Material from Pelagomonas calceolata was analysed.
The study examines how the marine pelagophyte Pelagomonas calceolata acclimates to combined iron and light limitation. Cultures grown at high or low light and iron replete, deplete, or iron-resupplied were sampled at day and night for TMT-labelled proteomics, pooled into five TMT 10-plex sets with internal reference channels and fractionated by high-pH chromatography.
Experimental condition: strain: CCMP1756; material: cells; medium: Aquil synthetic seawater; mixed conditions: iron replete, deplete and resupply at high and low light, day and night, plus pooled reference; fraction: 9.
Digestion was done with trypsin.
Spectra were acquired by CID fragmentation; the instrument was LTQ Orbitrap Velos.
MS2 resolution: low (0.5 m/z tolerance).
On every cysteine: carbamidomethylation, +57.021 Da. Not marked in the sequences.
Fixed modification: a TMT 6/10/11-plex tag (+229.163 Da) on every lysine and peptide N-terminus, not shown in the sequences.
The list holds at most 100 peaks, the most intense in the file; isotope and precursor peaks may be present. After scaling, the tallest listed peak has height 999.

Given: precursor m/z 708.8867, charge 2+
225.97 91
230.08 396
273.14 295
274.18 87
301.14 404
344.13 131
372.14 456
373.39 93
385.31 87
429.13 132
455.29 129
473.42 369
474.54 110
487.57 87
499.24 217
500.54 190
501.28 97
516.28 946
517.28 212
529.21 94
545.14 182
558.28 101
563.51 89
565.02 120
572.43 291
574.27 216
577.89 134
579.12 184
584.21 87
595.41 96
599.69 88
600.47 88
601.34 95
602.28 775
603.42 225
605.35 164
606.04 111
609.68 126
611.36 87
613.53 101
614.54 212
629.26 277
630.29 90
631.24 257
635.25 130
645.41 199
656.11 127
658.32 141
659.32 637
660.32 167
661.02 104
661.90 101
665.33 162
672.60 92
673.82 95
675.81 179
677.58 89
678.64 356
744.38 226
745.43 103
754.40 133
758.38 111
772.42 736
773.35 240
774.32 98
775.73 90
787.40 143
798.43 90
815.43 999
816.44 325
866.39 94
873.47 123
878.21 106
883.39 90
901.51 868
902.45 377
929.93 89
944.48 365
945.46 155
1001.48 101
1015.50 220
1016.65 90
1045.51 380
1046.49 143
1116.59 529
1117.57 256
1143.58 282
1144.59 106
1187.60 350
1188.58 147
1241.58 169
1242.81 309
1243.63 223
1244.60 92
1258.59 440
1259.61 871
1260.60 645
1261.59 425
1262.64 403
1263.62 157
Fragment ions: y2 (274.18), y4 (516.28), y5 (645.41), y6 (758.38), y7 (815.43), y8 (944.48), y9 (1045.51), y10 (1116.59), b1 (301.14), b2 (372.14), b3 (473.42), b4 (602.28), b5 (659.32), b6 (772.42), b7 (901.51), b8 (1015.50), b9 (1143.58), y4-NH3 (499.24), y7-NH3 (798.43), b3-H2O (455.29), b6-H2O (754.40), a1 (273.14), a4 (574.27), b3 M+1 (474.54), y4 M+1 (517.28), b4 M+1 (603.42), b5 M+1 (660.32), b6 M+1 (773.35), y7 M+1 (816.44), b7 M+1 (902.45), y8 M+1 (945.46), b8 M+1 (1016.65), y9 M+1 (1046.49), y10 M+1 (1117.57), b9 M+1 (1144.59)
Suggested sequence: AATEGLENQVR
Confidence: 99%
Other candidates: none
PTMs: only the fixed ones | Theoretical neutral mass: 1415.7571 Da | Mass error: +1.2 ppm | Matched intensity: 51% | Bonds covered: 9 of 10 | Taxon: Pelagomonas calceolata | Measured neutral mass: 1415.759 Da